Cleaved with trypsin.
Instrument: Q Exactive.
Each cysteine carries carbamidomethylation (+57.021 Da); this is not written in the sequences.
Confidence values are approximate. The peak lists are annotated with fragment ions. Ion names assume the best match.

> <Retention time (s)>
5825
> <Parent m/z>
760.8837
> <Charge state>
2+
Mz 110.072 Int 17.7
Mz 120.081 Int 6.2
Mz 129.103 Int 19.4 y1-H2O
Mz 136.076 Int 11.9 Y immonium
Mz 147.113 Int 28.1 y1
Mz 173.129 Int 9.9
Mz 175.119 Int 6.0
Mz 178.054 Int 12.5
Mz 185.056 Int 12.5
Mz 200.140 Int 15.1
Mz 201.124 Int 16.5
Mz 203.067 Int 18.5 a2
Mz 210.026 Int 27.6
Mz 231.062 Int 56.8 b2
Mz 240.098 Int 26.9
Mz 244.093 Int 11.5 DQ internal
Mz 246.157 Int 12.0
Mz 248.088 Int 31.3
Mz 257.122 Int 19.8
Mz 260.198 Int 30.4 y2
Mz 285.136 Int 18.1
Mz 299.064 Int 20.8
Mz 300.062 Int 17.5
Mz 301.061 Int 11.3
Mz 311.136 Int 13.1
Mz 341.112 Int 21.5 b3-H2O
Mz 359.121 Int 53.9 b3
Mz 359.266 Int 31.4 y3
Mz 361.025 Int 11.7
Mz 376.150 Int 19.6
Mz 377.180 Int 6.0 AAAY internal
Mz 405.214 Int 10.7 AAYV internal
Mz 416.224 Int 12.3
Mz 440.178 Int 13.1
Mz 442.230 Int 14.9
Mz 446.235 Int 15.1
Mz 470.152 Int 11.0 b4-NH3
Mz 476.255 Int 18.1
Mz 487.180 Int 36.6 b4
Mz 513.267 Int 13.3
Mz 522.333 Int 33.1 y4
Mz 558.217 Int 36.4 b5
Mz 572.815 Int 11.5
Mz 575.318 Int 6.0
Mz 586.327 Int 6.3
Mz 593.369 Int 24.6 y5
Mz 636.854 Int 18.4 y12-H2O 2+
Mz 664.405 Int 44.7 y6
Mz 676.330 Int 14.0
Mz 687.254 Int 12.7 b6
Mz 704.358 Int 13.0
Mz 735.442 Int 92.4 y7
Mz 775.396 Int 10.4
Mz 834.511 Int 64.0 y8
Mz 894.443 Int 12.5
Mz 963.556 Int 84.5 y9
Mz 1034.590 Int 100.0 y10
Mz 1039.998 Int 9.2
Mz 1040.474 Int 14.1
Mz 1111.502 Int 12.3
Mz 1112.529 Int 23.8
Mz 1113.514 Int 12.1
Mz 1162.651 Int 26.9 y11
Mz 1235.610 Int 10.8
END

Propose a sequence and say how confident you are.
DDQQAEVAAAYVLK, 99%

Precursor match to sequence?
The calculated m/z is 760.8832, so the error is +0.7 ppm.

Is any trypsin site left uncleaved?
Zero missed sites.

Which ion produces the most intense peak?
It is y10 at m/z 1034.590: the last 10 residues (AEVAAAYVLK), charge 1+.

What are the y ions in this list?
y1, y2, y3, y4, y5, y6, y7, y8, y9, y10 and y11.